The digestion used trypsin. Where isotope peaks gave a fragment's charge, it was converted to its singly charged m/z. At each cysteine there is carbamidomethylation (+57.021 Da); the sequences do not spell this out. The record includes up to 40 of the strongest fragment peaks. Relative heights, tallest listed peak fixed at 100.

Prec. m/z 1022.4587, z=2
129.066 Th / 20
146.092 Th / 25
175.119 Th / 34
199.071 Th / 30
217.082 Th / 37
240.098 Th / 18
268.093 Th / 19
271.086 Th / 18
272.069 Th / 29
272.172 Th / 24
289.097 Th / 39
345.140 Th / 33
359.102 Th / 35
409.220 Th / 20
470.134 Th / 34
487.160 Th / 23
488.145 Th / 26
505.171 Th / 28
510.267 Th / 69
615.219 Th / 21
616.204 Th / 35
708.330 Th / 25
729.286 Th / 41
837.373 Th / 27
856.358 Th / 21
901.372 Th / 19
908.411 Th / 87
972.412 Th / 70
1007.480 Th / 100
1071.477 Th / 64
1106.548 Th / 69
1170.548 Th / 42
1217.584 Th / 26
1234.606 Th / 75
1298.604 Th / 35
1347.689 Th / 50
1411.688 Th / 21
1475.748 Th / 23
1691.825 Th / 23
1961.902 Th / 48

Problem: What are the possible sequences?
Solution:
#1 QCSEQLQVVAEM(ox)DTSFR, probability 99%

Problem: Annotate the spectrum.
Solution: y1 (175.119) | internal SE-H2O (199.071) | internal SE (217.082) | b2-H2O (271.086) | b2-NH3 (272.069) | b2 (289.097) | internal SEQ (345.140) | b3-NH3 (359.102) | y3 (409.220) | b4-H2O (487.160) | b4-NH3 (488.145) | b4 (505.171) | y4 (510.267) | b5-H2O (615.219) | b5-NH3 (616.204) | y6-CH4SO (708.330) | b6-NH3 (729.286) | y7-CH4SO (837.373) | b7-H2O (856.358) | y7 (901.372) | y8-CH4SO (908.411) | y8 (972.412) | y9-CH4SO (1007.480) | y9 (1071.477) | y10-CH4SO (1106.548) | y10 (1170.548) | y11-CH4SO (1234.606) | y11 (1298.604) | y12-CH4SO (1347.689) | y12 (1411.688) | y13-CH4SO (1475.748) | y15-CH4SO (1691.825)

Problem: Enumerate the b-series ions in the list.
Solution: b2 and b4.